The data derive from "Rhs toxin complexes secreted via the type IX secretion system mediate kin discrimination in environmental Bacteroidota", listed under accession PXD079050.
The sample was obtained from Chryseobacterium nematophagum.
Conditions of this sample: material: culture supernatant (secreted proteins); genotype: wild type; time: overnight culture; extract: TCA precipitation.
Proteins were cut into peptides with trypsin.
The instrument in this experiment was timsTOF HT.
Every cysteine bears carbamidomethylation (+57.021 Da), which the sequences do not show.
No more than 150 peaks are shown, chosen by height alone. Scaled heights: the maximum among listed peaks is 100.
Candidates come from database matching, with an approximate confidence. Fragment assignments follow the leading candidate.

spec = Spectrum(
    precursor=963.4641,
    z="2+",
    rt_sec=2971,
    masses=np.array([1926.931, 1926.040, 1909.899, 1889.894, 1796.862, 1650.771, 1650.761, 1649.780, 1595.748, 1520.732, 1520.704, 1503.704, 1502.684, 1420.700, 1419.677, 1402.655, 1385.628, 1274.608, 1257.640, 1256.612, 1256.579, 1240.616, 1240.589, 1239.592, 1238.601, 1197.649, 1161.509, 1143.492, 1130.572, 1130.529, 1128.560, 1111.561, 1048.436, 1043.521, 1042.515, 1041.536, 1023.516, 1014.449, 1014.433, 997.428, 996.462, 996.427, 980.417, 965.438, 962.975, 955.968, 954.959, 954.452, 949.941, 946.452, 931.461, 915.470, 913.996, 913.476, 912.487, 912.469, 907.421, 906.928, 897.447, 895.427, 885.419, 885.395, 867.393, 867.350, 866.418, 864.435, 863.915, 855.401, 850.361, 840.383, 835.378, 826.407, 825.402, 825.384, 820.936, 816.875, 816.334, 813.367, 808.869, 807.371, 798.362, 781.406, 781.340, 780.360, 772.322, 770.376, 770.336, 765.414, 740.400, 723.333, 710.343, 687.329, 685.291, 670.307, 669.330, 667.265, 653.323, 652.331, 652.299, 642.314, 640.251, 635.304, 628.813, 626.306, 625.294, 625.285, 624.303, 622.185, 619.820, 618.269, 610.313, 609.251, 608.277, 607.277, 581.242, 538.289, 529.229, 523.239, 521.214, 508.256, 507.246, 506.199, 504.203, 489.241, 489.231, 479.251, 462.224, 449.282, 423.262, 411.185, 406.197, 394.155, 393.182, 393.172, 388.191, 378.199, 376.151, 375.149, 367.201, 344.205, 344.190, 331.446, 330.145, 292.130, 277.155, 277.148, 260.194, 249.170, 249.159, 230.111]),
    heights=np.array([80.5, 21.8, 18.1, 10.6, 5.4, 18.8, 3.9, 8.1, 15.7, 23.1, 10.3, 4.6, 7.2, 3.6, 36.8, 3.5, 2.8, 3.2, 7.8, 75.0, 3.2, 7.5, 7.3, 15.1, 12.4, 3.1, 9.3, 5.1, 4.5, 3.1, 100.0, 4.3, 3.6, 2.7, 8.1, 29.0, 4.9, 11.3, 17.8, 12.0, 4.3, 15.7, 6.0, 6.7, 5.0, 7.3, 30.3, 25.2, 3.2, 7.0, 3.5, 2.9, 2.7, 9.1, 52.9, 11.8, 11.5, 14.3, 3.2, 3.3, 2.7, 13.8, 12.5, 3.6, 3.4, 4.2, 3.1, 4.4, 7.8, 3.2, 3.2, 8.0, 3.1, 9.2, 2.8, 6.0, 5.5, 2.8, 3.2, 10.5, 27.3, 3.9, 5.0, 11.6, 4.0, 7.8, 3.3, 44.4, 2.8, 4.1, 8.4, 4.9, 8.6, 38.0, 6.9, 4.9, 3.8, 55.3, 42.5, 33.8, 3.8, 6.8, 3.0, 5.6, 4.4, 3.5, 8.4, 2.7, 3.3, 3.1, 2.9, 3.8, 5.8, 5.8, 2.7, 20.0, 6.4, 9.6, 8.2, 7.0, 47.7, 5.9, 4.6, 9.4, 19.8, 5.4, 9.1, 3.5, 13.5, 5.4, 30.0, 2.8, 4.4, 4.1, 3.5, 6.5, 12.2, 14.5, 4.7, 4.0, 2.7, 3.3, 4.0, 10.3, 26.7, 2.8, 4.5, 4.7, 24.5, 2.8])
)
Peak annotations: y9 1128.56, y10 1256.61, y5 652.33, y7 912.49, b4 507.25, y6 765.41, b5-H2O 652.30, b5 670.31, y11 1419.68, a5 642.31, precursor-H2O++ iso1 954.96, b3 406.20, y8 1041.54, b6 798.36, b2 277.16, precursor-H2O++ 954.45, a2 249.16, y12 1520.73, y4 538.29, b4-H2O 489.23, b8-H2O 996.43, y10-NH3 1239.59, y14++ 906.93, b7 885.40, y3 423.26, b7-H2O 867.39, y10-H2O 1238.60, b8-H2O iso1 997.43, b6-H2O 780.36, b8 1014.45, internal YQ 292.13, b9 1161.51, y13++ 825.38, y11++ 710.34, y13 1649.78, a6 770.38, y10-NH3 iso1 1240.59, y5-NH3 635.30, a3 378.20, y13-NH3++ 816.88, a4 479.25, b9-H2O 1143.49, b6-NH3 781.34, y8-H2O 1023.52, y2 260.19, b3-H2O 388.19, y11-NH3 1402.66, b10-H2O 1256.58, b10 1274.61, y10++ 628.81
Peptide call: LYETYQSEFLNDYLK
Posterior probability: 99%
Modified residues: none
Elemental formula: C90H128N18O29
Theoretical neutral mass: 1924.9095 Da
Matched intensity: 61%
Cleavages seen: 13 of 14
Observed mass: 1924.914 Da
Order taken from the database: L14-K15